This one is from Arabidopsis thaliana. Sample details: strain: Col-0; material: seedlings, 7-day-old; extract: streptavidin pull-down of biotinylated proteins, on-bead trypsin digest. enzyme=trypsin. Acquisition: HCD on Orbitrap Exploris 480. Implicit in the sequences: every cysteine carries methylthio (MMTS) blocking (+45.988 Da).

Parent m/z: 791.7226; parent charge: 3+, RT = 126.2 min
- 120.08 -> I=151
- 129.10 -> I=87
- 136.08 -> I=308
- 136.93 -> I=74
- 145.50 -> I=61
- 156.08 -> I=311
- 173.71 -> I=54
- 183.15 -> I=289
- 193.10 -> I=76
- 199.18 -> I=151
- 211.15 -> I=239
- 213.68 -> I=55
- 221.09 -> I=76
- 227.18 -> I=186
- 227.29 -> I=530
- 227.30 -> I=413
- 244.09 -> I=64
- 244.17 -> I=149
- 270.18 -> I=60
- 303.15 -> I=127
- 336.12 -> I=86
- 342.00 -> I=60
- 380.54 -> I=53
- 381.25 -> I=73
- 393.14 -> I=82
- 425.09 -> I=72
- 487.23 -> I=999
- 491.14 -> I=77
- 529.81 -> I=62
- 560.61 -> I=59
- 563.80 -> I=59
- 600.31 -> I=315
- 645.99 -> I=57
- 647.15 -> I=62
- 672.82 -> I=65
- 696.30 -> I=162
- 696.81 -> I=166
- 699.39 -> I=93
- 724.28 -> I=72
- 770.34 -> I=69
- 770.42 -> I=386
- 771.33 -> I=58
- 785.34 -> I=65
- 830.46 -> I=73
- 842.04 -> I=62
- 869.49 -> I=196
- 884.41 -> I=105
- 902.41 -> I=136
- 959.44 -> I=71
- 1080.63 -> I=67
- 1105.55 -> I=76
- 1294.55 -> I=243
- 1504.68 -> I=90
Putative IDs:
1. LLSDDGDSVGYGDPLVAVLPSFH, 99%
PTMs: none
Precursor error: -3.2 ppm
Matched intensity: 63%
Cleavages seen: 11 of 22
Observed mass: 2372.146 Da
Order taken from the database: S3-V9, Y11-D13, P14-L15, P20-S21
Ion assignments: 120.08 is imm(F), 136.08 is imm(Y), 156.08 is y1, 183.15 is internal PL-CO, 193.10 is internal GY-CO, 199.18 is a2, 211.15 is internal PL, 221.09 is internal GY, 227.18 is b2, 270.18 is internal VAV, 303.15 is y2, 336.12 is internal YGD, 381.25 is internal PLVA, 393.14 is internal GYGD, 487.23 is y4, 600.31 is y5, 699.39 is y6, 770.42 is y7, 785.34 is b8-H2O, 869.49 is y8, 884.41 is b9-H2O, 902.41 is b9, 959.44 is b10, 1294.55 is b13, 1504.68 is b15